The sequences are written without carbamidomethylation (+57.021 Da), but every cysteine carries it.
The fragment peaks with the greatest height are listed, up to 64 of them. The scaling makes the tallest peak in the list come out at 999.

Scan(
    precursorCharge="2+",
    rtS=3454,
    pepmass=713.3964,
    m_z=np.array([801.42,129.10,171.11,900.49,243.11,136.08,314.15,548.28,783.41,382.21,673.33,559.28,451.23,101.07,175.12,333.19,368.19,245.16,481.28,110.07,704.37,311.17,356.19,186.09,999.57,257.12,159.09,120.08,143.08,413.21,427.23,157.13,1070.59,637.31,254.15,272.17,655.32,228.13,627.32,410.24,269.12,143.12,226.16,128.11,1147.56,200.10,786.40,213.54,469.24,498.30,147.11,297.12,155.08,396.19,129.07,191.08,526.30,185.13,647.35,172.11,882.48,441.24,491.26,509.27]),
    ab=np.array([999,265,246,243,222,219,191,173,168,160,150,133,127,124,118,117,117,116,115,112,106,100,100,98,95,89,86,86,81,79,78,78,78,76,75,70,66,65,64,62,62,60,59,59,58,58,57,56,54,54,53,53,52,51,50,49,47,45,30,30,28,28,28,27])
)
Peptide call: LGGQAVVPGVGGTWK
Match confidence: high, 99%
Error: +0.5 ppm
Share of listed intensity explained: 63%
Cleavages seen: 12 of 14
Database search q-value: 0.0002
Labelled peaks: 147.11: y1 +K | 333.19: y2 +W | 491.26: y4 +GT | 548.28: y5 +G | 647.35: y6 +V | 704.37: y7 +G | 801.42: y8 +P | 900.49: y9 +V | 999.57: y10 +V | 1070.59: y11 +A | 171.11: b2 +LG | 228.13: b3 +G | 356.19: b4 +Q | 427.23: b5 +A | 526.30: b6 +V | 129.10: y1-H2O | 783.41: y8-H2O | 882.48: y9-H2O | 509.27: b6-NH3 | 143.12: a2 | 498.30: a6 | 155.08: internal-PG | 172.11: internal-QA-CO | 186.09: internal-GQ | 200.10: internal-QA | 243.11: internal-GGQ | 254.15: internal-VPG | 257.12: internal-GQA | 311.17: internal-PGVG | 314.15: internal-GGQA | 368.19: internal-PGVGG | 469.24: internal-PGVGGT | 101.07: Q immonium | 159.09: W immonium

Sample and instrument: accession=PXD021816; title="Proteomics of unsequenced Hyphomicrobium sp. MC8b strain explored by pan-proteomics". The sample is from Hyphomicrobium sp. MC8b. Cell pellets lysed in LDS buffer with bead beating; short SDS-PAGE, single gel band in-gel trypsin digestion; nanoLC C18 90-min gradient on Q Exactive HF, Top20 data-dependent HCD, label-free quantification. Recorded for this sample: strain: MC8b; material: cells; medium: mineral minimal medium; time: exponential phase; genome: PRJEB40967. Digested with trypsin. Spectrometer: Q Exactive HF.